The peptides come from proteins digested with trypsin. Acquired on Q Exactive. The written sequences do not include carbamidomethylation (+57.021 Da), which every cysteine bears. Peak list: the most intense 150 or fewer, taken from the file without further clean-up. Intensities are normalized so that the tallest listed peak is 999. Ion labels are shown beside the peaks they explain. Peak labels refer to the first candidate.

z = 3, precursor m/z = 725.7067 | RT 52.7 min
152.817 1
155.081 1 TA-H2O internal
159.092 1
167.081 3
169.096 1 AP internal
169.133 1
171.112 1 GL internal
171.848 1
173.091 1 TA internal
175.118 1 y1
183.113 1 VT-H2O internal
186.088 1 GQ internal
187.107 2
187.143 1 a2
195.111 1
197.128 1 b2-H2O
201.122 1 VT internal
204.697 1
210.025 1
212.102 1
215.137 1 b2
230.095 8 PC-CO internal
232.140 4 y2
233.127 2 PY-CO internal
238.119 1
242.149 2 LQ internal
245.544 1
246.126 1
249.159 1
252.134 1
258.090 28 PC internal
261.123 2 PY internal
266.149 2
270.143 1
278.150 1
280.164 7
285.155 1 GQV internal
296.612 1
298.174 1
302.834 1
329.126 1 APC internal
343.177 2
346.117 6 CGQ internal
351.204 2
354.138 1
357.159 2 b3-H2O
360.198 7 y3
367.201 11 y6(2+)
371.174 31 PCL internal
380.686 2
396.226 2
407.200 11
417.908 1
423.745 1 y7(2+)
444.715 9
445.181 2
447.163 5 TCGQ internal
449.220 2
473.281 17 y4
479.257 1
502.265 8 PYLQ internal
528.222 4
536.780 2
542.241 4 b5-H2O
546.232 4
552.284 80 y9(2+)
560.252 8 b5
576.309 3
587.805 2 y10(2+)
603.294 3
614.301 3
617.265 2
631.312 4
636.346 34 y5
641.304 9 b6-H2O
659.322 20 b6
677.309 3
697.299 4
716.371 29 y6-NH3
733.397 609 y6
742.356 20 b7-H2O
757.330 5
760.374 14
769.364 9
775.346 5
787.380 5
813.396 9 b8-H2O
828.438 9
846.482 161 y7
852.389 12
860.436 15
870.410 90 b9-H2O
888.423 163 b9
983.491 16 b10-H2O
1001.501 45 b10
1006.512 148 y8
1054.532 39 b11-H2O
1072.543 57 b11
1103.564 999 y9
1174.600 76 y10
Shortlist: {"LTCGQVTAGLAPCLPYLQGR": 0.99}
Mods: only the fixed ones | Formula: C94H155N27O28S2 | Mass error: +0.3 ppm | Share of listed intensity explained: 94% | Bond coverage: 14 of 19 | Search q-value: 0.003 | Measured neutral mass: 2174.098 Da | Termini: one end was not made by the enzyme | Stretches of unproven order: L1-T2, C3-Q5, T7-G9